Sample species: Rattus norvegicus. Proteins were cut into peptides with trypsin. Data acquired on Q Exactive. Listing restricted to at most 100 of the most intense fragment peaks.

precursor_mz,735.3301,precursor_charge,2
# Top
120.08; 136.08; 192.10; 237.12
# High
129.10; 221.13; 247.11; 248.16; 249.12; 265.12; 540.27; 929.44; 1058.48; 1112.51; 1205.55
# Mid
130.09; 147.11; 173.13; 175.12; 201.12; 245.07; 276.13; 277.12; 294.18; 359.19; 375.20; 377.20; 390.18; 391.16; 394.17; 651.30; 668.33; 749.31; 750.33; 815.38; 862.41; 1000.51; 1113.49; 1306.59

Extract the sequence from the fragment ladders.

The precursor, m/z 735.3301 with charge state 2+, has neutral mass 1468.646 Da.

y ions read from the C-terminal end; the starting point is water plus a proton (19.018):
y1 147.11: +128.09 = K
y2 248.16: +101.05 = T
y3 377.20: +129.04 = E
y4 540.27: +163.07 = Y
y5 668.33: +128.06 = Q
y7 929.44: +261.11 = possibly F + N
y8 1058.48: +129.04 = E
y9 1205.55: +147.07 = F
y10 1306.59: +101.04 = T
Difference between MH+ and the last y ion: 163.06 = Y

What the steps support is YTFE[261.11]QYETK; they leave the rest open.

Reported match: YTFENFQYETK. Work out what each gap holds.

The gap of 261.11 is NF, calculated 261.111.
Total: 1468.651 Da calculated, 1468.646 Da from the precursor.

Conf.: 0.99
Assigned peaks: Imm-Y = 136.08; Imm-F = 120.08; a2 = 237.12; y1-H2O = 129.10; y4 = 540.27; y7 = 929.44; y2 = 248.16; b2-H2O = 247.11; y9 = 1205.55; b2 = 265.12; y8 = 1058.48; internal-TF-CO = 221.13; internal-TF = 249.12; internal-FE = 277.12; y1 = 147.11; y5 = 668.33; y3-H2O = 359.19; y3 = 377.20; b3-H2O = 394.17; y5-NH3 = 651.30; internal-FQ = 276.13; y1-NH3 = 130.09; y10 = 1306.59; internal-NFQ = 390.18